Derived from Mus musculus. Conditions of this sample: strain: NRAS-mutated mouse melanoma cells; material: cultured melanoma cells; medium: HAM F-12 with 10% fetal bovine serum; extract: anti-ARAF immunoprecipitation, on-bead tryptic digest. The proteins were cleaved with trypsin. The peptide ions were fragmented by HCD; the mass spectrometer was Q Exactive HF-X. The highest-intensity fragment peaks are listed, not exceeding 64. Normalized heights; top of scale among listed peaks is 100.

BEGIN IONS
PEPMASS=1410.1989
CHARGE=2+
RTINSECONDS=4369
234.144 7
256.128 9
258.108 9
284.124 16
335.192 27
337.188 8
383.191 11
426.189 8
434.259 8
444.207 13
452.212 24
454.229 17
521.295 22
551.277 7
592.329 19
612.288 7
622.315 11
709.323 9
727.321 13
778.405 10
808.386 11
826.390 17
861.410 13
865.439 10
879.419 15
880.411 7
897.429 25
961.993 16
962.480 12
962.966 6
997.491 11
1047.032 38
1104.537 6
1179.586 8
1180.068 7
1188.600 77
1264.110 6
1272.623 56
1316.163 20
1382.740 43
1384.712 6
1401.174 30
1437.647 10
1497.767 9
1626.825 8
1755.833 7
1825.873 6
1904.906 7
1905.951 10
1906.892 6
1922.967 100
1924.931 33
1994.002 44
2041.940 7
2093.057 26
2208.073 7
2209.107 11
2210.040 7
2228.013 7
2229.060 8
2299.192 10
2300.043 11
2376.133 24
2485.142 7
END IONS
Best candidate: STSPAPADVAPAQEDLRTFSWASVTSK
Probability correct: 99%
Lower-ranked matches: nothing close
Mass error: +2.1 ppm
Share of listed intensity explained: 81%
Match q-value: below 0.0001
Organism: Mus musculus
Precursor neutral mass: 2818.383 Da
Order taken from the database: S1-T2, P4-A5, P6-A7, A12-Q13, L16-F19, S26-K27
Fragment annotation: 234.144 y(2) | 256.128 int SPA | 258.108 b(3)-H2O | 284.124 int PAD | 335.192 y(3) | 337.188 int PAPA | 383.191 int PADV | 434.259 y(4) | 444.207 b(5) | 452.212 int PAPAD | 454.229 int PADVA | 521.295 y(5) | 551.277 int PAPADV | 592.329 y(6) | 612.288 b(7) | 709.323 b(8)-H2O | 727.321 b(8) | 778.405 y(7) | 808.386 b(9)-H2O | 826.390 b(9) | 865.439 y(8) | 879.419 b(10)-H2O | 897.429 b(10) | 961.993 y(17)^2 | 997.491 y(18)^2 | 1047.032 y(19)^2 | 1104.537 y(20)^2 | 1179.586 y(22)-H2O^2 | 1180.068 y(22)-NH3^2 | 1188.600 y(22)^2 | 1264.110 y(24)-NH3^2 | 1272.623 y(24)^2 | 1316.163 y(25)^2 | 1382.740 y(12) | 1401.174 prec-H2O^2 | 1437.647 b(15) | 1497.767 y(13) | 1626.825 y(14) | 1825.873 y(16) | 1905.951 y(17)-NH3 | 1922.967 y(17) | 1994.002 y(18) | 2093.057 y(19) | 2208.073 y(20) | 2210.040 b(21)-H2O